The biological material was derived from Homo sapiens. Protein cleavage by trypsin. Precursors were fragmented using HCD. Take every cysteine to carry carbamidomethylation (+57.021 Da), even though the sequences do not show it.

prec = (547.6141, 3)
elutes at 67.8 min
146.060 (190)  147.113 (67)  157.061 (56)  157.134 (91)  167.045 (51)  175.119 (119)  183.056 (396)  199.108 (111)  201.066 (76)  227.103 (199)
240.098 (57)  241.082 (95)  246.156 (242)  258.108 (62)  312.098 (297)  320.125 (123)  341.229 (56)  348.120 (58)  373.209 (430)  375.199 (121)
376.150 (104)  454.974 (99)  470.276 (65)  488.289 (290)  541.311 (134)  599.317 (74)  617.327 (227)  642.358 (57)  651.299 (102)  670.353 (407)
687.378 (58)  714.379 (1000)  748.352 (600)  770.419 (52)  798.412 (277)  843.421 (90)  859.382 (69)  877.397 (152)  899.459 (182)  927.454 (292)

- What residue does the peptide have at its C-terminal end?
  Arginine (R).

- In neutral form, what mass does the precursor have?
  1639.820 Da, i.e. (m/z − 1.00728) × 3.

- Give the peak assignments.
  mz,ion
175.119,y1
246.156,y2
375.199,y3
488.289,y4
617.327,y5
714.379,y6
843.421,y7
341.229,b3
470.276,b4
541.311,b5
670.353,b6
798.412,b7
927.454,b8
599.317,y5-H2O
157.134,a2
642.358,a6
770.419,a7
899.459,a8
199.108,internal EP-CO
227.103,internal EP
240.098,internal EQ-H2O
258.108,internal EQ

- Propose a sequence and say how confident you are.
    ALREAEQEPELEAR (confidence 0.99)